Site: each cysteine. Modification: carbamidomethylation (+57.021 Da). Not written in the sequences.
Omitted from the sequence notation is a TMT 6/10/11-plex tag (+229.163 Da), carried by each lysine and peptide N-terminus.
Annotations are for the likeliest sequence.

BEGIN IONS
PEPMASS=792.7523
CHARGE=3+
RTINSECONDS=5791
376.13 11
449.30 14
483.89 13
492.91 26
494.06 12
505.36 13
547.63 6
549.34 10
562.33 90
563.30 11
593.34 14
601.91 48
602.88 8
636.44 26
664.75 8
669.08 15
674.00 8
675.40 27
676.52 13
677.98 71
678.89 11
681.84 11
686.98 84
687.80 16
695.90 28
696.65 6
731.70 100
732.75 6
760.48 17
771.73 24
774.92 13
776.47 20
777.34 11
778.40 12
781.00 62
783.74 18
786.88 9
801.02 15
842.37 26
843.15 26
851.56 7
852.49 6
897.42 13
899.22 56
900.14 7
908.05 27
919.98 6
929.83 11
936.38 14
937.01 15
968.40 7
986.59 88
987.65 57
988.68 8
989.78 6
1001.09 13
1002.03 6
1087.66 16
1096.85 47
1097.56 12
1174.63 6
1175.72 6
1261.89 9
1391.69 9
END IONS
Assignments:
376.13 y(1)
449.30 b(6)++
492.91 b(7)++
505.36 y(2)
562.33 y(3)
563.30 y(3) 13C
601.91 b(9)++
636.44 b(10)-H2O++
675.40 y(4)
676.52 y(4) 13C
686.98 b(11)-H2O++
695.90 b(11)++
760.48 b(5)
776.47 y(5)
777.34 y(5) 13C
786.88 precursor-H2O+++
801.02 b(13)++
842.37 b(14)-H2O++
851.56 b(14)++
897.42 b(6)
899.22 b(15)-H2O++
908.05 b(15)++ or y(15)-H2O++
936.38 b(16)++
986.59 y(7)
987.65 y(7) 13C
1001.09 b(17)++
1087.66 y(8)
1097.56 b(8)-H2O
1174.63 y(9)
Match: NISSEHSMSSTPLTIGEK
Probability: 0.99
Chemical formula: C95[13C]8H172N24[15N]2O35S
Monoisotopic mass: 2375.2408 Da
Mass error: -2.4 ppm
Matched intensity: 56%
Cleavages seen: 11 of 17
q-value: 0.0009
Protein match: Bone morphogenetic protein receptor type-2 (BMPR2, Q13873)
Residues: 565-582
Organism: Homo sapiens
Order not shown by the fragments: N1-E5, M8-S9, P12-L13

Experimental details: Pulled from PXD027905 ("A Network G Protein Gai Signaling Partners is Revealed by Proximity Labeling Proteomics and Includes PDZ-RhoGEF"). The sample analysed here came from Homo sapiens. Protease: trypsin. Spectra from Orbitrap Fusion, fragmentation method CID. Fragment tolerance: 0.5 m/z.